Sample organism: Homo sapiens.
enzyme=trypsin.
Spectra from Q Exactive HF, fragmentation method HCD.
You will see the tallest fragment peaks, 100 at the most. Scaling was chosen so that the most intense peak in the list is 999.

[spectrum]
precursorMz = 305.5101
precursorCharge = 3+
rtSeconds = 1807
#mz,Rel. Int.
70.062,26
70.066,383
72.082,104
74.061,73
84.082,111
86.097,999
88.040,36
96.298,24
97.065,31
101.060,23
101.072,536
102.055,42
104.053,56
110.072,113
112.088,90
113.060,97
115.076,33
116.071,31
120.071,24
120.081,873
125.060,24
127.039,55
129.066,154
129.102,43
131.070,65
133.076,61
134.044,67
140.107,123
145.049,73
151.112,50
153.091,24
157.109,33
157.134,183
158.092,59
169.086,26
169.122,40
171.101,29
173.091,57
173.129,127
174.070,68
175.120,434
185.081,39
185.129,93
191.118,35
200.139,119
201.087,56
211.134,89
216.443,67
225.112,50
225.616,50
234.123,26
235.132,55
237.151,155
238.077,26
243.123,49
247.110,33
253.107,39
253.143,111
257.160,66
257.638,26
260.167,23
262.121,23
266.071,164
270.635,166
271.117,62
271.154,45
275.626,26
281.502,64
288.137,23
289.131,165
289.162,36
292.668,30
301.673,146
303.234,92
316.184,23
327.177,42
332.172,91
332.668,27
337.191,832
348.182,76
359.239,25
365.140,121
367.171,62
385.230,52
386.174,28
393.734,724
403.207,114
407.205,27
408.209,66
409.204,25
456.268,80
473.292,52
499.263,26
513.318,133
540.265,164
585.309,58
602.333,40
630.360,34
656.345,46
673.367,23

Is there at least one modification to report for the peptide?
No, none to report.

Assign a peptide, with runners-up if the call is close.
GALAEAARR
Certainty: 98%

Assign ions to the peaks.
86.097 -> Imm-L/I, 337.191 -> y6 2+, 393.734 -> y7 2+, 101.072 -> a2, 175.120 -> y1, 157.134 -> internal AL-CO, 237.151 -> y4 2+, 129.066 -> b2, 301.673 -> y5 2+, 185.129 -> internal AL, 112.088 -> Imm-R-NH3, 456.268 -> y4-NH3, 158.092 -> y1-NH3, 585.309 -> y5-NH3, 173.091 -> internal AE-CO, 201.087 -> internal AE, 385.230 -> y3-NH3, 473.292 -> y4, 656.345 -> y6-NH3, 102.055 -> Imm-E, 602.333 -> y5, 157.109 -> y1-H2O, 292.668 -> y5-H2O 2+

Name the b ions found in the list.
b2.

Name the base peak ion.
m/z 86.097 is identified as Imm-L/I, representing the immonium ion of leucine or isoleucine.

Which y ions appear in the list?
y1, y4, y5, y6 and y7.